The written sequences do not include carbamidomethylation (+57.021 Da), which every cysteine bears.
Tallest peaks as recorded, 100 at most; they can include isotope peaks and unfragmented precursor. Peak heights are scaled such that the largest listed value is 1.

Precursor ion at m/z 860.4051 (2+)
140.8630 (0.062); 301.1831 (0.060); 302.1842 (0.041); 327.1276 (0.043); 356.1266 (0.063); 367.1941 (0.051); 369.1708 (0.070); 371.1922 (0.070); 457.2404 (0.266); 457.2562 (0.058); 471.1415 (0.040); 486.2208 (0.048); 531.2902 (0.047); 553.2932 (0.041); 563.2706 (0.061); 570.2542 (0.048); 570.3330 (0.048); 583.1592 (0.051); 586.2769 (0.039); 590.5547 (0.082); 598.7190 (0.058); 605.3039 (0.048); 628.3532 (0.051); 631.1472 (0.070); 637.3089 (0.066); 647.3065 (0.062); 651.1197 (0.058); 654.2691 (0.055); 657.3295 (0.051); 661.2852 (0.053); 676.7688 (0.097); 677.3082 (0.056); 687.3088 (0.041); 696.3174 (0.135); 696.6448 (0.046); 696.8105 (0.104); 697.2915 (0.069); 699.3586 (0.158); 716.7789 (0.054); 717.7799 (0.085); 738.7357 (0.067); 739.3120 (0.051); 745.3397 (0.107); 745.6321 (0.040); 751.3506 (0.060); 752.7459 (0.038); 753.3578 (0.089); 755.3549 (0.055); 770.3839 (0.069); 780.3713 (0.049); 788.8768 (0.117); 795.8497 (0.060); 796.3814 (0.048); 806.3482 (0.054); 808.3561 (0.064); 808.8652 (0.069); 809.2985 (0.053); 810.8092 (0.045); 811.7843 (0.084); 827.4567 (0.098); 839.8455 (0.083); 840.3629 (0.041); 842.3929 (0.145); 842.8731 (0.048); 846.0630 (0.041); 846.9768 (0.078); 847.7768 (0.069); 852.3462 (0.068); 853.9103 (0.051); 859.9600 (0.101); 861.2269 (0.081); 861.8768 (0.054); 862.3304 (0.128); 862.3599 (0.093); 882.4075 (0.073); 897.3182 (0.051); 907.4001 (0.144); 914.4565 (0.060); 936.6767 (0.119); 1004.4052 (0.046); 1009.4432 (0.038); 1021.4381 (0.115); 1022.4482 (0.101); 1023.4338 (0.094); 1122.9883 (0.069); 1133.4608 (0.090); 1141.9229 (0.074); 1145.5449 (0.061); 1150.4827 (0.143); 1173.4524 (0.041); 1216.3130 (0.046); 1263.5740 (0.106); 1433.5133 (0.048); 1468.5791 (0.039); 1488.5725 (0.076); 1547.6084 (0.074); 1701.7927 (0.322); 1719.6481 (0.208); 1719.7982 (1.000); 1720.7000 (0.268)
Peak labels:
- 677.31: y6
- 806.35: y7 +E
- 907.40: y8 +T
- 1021.44: y9 +N
- 1150.48: y10 +E
- 1263.57: y11 +I
- 696.32: y12(2+) +Q
- 457.24: b5
- 914.46: b9
- 1133.46: y10-17
- 687.31: y12-18(2+)
- 553.29: b6-17
- 796.38: b8-17
- 1719.80: prec
- 1022.45: y9 13C
Likeliest peptide: SGALQIENTEETDQGK, probability 0.90
PTMs: none; Chemical formula: C69H114N20O31; Precursor error: -0.1 ppm; Backbone bonds with an ion: 7 of 15; Precursor neutral mass: 1718.796 Da

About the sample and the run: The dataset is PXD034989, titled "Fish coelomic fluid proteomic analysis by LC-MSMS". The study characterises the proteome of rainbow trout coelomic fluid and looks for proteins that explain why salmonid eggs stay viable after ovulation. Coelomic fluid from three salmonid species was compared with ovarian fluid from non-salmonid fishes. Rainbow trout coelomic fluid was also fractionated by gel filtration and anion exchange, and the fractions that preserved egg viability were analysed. Digestion of the proteins employed trypsin. What were the spectra measured on? timsTOF Pro.